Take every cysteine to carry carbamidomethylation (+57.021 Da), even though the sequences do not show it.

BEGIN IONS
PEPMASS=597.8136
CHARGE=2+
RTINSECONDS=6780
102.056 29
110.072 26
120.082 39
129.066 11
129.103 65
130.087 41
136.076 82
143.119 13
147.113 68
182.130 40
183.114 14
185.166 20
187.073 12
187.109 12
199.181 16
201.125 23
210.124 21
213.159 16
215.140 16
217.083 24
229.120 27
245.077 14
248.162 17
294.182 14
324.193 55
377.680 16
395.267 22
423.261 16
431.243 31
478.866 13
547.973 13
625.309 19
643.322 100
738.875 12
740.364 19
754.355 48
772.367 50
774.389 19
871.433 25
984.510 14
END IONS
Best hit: [Gln->pyro-Glu]-QVLVEPDHFK, probability 99%
Chemical formula: C56H83N13O16 | Protein match: Galectin-3 (LGALS3, P17931) | Position in protein: 201-210 | Neutral mass: 1193.613 Da | Residues the ladder does not order: Q1-V2, P6-D7
Fragment matches: 147.113 -> y1, 294.182 -> y2, 431.243 -> y3, 643.322 -> y5, 772.367 -> y6, 871.433 -> y7, 984.510 -> y8, 324.193 -> b3, 423.261 -> b4, 129.103 -> y1-H2O, 130.087 -> y1-NH3, 625.309 -> y5-H2O, 754.355 -> y6-H2O, 377.680 -> y6-H2O²⁺, 183.114 -> a2, 395.267 -> a4, 185.166 -> internal VL-CO, 201.125 -> internal VE-CO, 213.159 -> internal VL, 229.120 -> internal VE, 102.056 -> Imm-E, 110.072 -> Imm-H, 120.082 -> Imm-F

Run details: Organism of origin: Homo sapiens. Sample details: material: colorectal tissue, microdissected cells (FFPE); clinical group: adenoma. Fragmentation by HCD.